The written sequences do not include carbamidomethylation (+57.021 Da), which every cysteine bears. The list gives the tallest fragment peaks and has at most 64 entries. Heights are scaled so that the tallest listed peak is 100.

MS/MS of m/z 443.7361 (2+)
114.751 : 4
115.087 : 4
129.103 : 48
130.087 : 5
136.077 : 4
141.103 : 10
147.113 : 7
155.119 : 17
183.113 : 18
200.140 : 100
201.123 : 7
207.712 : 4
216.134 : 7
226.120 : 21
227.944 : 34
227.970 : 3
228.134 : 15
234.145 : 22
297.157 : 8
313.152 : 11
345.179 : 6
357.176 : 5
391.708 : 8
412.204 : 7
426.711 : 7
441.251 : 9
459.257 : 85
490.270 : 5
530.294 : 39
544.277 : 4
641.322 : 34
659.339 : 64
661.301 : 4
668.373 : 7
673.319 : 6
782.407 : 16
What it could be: {"NIEAPQSK": "firm"}
Mods: none | Elemental formula: C37H63N11O14 | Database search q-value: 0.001 | Species: Heterocephalus glaber | Measured neutral mass: 885.458 Da | Specificity: one end was not made by the enzyme | Residues whose order the peaks leave open: N1-I2, P5-Q6
Peak annotations:
- 129.10: y1-H2O
- 130.09: y1-NH3
- 147.11: y1
- 200.14: a2
- 216.13: y2-H2O
- 226.12: int. PQ
- 228.13: b2
- 234.15: y2
- 297.16: int. APQ
- 313.15: int. PQS
- 345.18: y3-NH3
- 357.18: b3
- 441.25: y4-H2O
- 459.26: y4
- 530.29: y5
- 641.32: y6-H2O
- 659.34: y6

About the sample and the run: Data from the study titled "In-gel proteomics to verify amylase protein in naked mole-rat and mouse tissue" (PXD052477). The study's record names Mus musculus and Heterocephalus glaber. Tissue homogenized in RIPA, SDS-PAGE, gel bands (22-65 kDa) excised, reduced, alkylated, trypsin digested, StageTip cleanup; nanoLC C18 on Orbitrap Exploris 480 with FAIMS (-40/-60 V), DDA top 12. Sample conditions: extract: in-gel tryptic digest. Protease for the digest: trypsin. Fragmentation was carried out by HCD, with Orbitrap Exploris 480 as the instrument.